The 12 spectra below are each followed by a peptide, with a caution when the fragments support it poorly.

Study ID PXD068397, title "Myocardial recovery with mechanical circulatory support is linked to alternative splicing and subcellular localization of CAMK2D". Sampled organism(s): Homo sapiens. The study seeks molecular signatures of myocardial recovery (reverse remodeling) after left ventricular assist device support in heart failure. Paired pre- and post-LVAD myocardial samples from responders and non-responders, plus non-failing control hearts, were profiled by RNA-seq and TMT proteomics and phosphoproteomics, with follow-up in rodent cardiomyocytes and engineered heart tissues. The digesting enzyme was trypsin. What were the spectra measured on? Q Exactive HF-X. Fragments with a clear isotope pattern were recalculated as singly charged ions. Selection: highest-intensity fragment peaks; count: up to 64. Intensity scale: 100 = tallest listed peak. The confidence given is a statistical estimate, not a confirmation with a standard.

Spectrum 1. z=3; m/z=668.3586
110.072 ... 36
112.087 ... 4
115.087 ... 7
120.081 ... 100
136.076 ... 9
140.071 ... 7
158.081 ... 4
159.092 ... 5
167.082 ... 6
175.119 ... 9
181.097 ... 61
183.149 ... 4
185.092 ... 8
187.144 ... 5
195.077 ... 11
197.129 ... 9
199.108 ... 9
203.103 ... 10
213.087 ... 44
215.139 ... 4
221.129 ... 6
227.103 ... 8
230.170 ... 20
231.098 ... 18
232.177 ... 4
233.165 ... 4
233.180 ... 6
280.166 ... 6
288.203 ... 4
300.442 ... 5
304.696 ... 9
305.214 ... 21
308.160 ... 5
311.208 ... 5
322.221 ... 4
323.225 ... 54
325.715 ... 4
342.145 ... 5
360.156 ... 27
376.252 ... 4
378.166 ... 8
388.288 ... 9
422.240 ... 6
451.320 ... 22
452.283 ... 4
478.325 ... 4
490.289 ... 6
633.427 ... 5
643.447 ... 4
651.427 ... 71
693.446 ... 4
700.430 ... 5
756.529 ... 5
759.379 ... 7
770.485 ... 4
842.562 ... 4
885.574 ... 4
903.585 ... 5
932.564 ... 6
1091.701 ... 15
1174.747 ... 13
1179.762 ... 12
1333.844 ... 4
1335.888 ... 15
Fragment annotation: none made
Best candidate: none found

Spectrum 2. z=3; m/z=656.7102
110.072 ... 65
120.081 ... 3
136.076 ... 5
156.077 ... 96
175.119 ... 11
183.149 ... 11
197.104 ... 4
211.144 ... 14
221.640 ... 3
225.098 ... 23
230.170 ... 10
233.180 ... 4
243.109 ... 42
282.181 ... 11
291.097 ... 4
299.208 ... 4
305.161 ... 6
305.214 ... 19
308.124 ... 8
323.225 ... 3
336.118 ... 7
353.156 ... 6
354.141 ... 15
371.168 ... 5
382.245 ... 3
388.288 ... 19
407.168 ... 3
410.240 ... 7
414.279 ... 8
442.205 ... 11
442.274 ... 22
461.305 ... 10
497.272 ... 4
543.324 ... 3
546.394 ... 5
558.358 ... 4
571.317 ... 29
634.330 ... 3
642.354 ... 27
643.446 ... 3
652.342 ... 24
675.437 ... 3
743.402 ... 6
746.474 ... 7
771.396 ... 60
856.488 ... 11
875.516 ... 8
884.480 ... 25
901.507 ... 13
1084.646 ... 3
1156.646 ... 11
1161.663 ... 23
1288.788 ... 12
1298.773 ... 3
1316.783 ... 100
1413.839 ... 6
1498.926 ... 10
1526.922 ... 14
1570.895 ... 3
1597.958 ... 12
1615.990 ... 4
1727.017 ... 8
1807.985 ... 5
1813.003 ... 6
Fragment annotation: none made
Best candidate: no peptide assigned

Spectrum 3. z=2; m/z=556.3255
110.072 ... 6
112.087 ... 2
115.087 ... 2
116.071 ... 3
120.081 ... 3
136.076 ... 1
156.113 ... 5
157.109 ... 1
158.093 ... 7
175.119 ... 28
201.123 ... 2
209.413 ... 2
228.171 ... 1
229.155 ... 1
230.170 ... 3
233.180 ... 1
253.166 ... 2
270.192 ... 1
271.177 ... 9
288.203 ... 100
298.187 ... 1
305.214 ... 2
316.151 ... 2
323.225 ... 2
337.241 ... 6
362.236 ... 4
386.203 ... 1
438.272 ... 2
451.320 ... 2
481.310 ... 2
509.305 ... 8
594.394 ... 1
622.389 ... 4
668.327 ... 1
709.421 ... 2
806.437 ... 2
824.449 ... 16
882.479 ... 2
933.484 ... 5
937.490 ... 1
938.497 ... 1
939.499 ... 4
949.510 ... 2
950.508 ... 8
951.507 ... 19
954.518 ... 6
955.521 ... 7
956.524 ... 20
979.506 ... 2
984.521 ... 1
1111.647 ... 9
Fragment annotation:
* 175.119 = y1 +R
* 288.203 = y2 +L
* 362.236 = b1 +[TMTpro]-G
* 509.305 = b2 +F
* 622.389 = b3 +L
* 709.421 = b4 +S
* 824.449 = b5 +D
* 157.109 = y1-18
* 158.093 = y1-17
* 270.192 = y2-18
* 271.177 = y2-17
* 386.203 = y3-17
* 806.437 = b5-18
* 481.310 = a2
* 594.394 = a3
* 1111.647 = precursor
* 201.123 = internal LS
* 316.151 = internal LSD
* 112.087 = R-17 immonium
* 120.081 = F immonium
* 305.214 = tag ion
Best candidate: [TMTpro]-GFLSDLR
Probability correct: 85%
Competing matches: something else (confidence 15%)

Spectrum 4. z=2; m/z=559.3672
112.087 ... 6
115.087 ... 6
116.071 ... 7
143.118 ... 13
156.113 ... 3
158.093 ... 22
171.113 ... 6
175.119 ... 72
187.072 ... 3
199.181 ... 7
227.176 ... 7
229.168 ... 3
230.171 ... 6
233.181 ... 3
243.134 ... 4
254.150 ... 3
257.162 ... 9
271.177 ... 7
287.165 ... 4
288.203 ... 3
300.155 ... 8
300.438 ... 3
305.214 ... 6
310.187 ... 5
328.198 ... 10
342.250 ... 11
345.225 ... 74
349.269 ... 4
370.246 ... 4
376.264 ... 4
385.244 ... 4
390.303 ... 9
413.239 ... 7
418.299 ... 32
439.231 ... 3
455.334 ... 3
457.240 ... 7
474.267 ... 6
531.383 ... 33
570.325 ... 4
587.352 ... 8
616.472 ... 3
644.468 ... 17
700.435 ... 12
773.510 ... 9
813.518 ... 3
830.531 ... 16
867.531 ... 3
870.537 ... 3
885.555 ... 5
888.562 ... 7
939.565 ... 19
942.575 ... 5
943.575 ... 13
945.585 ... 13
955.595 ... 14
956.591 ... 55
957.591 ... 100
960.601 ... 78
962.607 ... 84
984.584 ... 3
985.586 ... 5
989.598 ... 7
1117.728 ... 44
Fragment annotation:
* 175.119 = y1 +R
* 288.203 = y2 +I
* 345.225 = y3 +G
* 474.267 = y4 +E
* 587.352 = y5 +I
* 700.435 = y6 +I
* 418.299 = b1 +[TMTpro]-L
* 531.383 = b2 +I
* 644.468 = b3 +I
* 773.510 = b4 +E
* 830.531 = b5 +G
* 158.093 = y1-17
* 271.177 = y2-17
* 328.198 = y3-17
* 457.240 = y4-17
* 570.325 = y5-17
* 390.303 = a1
* 616.472 = a3
* 1117.728 = precursor
* 300.155 = internal IEG
* 413.239 = internal IIEG
* 112.087 = R-17 immonium
* 305.214 = tag ion
Best candidate: [TMTpro]-LIIEGIR
Probability correct: 80%
Competing matches: [TMTpro]-LLIEGLR (confidence 10%)

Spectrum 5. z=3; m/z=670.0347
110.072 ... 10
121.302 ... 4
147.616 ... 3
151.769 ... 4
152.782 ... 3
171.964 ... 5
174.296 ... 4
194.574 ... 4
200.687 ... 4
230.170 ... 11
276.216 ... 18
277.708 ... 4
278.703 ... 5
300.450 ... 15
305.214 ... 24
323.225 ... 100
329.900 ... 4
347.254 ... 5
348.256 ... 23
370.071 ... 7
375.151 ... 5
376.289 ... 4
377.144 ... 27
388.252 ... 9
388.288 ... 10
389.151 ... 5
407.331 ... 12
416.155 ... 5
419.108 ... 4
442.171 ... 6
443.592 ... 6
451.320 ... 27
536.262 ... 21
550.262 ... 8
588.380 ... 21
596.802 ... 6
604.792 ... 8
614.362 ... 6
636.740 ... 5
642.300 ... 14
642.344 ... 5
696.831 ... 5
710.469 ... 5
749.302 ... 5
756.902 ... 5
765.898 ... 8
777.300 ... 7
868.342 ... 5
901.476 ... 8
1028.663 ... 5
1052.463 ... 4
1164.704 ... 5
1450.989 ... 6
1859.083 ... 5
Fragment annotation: none made
Best candidate: no confident match

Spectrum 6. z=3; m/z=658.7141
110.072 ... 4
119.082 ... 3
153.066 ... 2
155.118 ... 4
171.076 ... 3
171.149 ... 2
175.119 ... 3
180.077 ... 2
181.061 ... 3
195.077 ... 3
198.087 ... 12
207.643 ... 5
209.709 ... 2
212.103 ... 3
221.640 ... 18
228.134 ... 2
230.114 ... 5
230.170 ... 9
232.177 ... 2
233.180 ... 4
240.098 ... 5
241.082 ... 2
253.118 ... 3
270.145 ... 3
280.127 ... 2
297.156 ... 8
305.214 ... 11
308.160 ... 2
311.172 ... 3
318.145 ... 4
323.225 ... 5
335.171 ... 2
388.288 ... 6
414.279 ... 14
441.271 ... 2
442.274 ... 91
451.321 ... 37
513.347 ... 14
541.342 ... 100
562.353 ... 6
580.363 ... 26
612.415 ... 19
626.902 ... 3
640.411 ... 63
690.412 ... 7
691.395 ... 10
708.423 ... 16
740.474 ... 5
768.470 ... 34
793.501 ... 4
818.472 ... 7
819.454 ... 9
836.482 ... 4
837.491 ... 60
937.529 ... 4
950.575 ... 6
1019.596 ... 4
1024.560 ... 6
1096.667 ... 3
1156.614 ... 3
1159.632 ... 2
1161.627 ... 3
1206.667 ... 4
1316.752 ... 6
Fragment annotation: none made
Best candidate: no confident match

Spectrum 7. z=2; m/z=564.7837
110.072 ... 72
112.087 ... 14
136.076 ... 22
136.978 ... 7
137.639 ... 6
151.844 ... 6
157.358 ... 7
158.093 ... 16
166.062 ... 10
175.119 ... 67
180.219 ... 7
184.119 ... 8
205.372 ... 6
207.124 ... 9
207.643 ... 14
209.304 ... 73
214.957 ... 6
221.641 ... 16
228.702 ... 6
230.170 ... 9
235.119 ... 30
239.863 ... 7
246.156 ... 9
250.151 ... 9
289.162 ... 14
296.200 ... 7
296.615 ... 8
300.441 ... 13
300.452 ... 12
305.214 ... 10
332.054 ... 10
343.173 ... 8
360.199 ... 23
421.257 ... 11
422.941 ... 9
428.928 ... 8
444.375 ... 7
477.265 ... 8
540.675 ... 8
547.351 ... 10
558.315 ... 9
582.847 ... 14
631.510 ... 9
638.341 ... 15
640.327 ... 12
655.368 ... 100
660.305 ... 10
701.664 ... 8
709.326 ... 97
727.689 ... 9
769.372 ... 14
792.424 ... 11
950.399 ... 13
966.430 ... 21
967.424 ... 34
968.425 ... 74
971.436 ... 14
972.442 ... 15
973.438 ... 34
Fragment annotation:
* 175.119 = y1 +R
* 246.156 = y2 +A
* 360.199 = y3 +N
* 709.326 = y6 +GYE
* 477.265 = b2 +[TMTpro]-DG
* 640.327 = b3 +Y
* 769.372 = b4 +E
* 158.093 = y1-17
* 343.173 = y3-17
* 112.087 = R-17 immonium
* 136.076 = Y immonium
* 305.214 = tag ion
Best candidate: [TMTpro]-DGYENAR
Probability correct: 85%
Competing matches: something else (confidence 15%)

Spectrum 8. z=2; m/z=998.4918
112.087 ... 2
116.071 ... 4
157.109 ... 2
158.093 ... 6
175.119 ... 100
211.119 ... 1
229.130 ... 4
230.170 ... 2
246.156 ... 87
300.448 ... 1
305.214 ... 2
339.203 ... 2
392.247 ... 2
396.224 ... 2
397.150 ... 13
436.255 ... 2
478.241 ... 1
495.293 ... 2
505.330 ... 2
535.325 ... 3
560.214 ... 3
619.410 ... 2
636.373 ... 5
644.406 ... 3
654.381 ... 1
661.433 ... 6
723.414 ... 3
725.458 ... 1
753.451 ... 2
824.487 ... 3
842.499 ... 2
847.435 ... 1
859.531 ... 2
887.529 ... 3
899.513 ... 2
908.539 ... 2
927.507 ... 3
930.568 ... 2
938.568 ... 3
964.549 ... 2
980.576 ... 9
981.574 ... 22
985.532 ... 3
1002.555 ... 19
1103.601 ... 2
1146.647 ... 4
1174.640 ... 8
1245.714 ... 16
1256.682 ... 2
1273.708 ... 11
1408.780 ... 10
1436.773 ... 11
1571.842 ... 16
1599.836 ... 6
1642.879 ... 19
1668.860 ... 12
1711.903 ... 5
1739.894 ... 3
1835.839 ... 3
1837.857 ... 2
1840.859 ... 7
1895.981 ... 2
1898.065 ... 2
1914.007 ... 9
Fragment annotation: none made
Best candidate: unknown

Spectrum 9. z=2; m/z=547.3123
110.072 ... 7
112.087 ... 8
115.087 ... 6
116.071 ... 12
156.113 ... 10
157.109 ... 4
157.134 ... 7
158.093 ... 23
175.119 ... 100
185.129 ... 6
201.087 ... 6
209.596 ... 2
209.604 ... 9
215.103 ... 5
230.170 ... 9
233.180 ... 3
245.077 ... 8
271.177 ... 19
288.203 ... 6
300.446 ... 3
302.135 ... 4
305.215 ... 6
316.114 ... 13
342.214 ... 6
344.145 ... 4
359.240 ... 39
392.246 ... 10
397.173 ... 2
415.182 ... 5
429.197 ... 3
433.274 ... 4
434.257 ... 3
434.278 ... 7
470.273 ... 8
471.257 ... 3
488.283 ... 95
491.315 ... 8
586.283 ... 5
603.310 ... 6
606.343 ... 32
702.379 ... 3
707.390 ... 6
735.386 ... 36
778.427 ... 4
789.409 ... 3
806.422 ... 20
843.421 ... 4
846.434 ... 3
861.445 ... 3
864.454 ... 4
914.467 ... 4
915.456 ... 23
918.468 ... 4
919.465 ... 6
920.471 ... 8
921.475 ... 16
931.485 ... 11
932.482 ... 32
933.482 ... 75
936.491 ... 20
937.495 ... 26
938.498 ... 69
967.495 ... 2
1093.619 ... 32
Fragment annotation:
* 175.119 = y1 +R
* 288.203 = y2 +L
* 359.240 = y3 +A
* 488.283 = y4 +E
* 603.310 = y5 +D
* 702.379 = y6 +V
* 392.246 = b1 +[TMTpro]-S
* 491.315 = b2 +V
* 606.343 = b3 +D
* 735.386 = b4 +E
* 806.422 = b5 +A
* 157.109 = y1-18
* 158.093 = y1-17
* 271.177 = y2-17
* 342.214 = y3-17
* 470.273 = y4-18
* 471.257 = y4-17
* 586.283 = y5-17
* 707.390 = a4
* 778.427 = a5
* 1093.619 = precursor
* 157.134 = internal AL-28
* 185.129 = internal AL
* 201.087 = internal EA
* 215.103 = internal VD
* 245.077 = internal DE
* 316.114 = internal DEA
* 344.145 = internal VDE
* 415.182 = internal VDEA
* 429.197 = internal DEAL
* 112.087 = R-17 immonium
* 305.215 = tag ion
Best candidate: [TMTpro]-SVDEALR
Probability correct: 90%
Competing matches: none in contention

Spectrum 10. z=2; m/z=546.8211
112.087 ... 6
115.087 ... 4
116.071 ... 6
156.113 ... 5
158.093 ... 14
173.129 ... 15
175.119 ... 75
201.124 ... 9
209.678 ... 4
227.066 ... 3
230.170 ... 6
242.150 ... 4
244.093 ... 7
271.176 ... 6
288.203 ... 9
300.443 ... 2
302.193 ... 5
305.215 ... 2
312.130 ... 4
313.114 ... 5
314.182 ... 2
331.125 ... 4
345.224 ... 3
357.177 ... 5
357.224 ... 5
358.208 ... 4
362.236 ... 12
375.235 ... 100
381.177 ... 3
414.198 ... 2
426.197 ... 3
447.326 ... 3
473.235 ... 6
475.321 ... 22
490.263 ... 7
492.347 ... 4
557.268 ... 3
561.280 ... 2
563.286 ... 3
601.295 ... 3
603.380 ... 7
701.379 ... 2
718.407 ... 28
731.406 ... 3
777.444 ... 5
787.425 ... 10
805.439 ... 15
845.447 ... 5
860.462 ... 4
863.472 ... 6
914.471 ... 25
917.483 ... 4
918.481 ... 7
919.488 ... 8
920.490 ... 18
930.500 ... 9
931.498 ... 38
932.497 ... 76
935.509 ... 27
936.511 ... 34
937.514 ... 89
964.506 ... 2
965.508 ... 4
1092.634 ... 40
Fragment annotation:
* 175.119 = y1 +R
* 288.203 = y2 +I
* 375.235 = y3 +S
* 490.263 = y4 +D
* 731.406 = y6 +LQ
* 362.236 = b1 +[TMTpro]-G
* 475.321 = b2 +L
* 603.380 = b3 +Q
* 718.407 = b4 +D
* 805.439 = b5 +S
* 158.093 = y1-17
* 271.176 = y2-17
* 357.224 = y3-18
* 358.208 = y3-17
* 473.235 = y4-17
* 601.295 = y5-17
* 701.379 = b4-17
* 787.425 = b5-18
* 447.326 = a2
* 777.444 = a5
* 1092.634 = precursor
* 313.114 = internal QDS-18
* 331.125 = internal QDS
* 357.177 = internal LQD
* 112.087 = R-17 immonium
* 305.215 = tag ion
Best candidate: [TMTpro]-GLQDSIR
Probability correct: 90%
Competing matches: none in contention

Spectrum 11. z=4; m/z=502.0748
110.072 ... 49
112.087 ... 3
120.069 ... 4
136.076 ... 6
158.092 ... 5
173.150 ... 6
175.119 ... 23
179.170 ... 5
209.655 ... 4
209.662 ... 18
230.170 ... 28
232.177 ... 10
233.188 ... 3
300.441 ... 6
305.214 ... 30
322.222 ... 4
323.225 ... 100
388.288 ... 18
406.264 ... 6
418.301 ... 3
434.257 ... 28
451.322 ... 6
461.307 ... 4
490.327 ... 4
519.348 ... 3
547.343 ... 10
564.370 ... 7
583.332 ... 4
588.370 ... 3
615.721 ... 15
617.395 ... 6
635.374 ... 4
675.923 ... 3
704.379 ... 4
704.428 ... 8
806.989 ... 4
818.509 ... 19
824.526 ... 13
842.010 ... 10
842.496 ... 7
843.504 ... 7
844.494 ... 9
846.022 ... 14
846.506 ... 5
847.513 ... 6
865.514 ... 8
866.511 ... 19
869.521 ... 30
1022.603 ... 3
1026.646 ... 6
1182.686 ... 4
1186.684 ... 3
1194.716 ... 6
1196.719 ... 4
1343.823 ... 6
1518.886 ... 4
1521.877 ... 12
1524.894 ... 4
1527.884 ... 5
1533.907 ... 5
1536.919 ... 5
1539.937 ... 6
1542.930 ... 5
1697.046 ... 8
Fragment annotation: none made
Best candidate: unidentified

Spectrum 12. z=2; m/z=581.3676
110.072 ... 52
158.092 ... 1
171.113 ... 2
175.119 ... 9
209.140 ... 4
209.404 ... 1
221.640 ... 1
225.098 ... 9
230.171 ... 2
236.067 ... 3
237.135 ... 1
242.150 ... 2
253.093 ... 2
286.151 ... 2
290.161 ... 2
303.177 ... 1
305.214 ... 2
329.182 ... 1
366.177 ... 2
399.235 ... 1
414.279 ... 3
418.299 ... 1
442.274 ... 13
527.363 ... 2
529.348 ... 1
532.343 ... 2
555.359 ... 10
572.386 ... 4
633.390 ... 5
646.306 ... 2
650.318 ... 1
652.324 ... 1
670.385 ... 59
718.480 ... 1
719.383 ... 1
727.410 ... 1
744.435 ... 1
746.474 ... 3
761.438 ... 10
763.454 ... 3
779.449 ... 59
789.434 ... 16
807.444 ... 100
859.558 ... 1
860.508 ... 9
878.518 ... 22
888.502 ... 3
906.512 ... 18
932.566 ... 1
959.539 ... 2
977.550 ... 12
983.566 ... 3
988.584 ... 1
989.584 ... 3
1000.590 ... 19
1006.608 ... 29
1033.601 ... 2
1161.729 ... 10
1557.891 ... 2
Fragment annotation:
* 175.119 = y1 +R
* 303.177 = y2 +Q
* 529.348 = y4 +LL
* 744.435 = y6 +NT
* 418.299 = b1 +[TMTpro]-L
* 532.343 = b2 +N
* 633.390 = b3 +T
* 746.474 = b4 +L
* 859.558 = b5 +L
* 158.092 = y1-17
* 286.151 = y2-17
* 399.235 = y3-17
* 727.410 = y6-17
* 718.480 = a4
* 1161.729 = precursor
* 305.214 = tag ion
Best candidate: [TMTpro]-LNTLLQR
Probability correct: 55%
Competing matches: [TMTpro]-LNTLIQR (confidence 30%); something else (confidence 15%)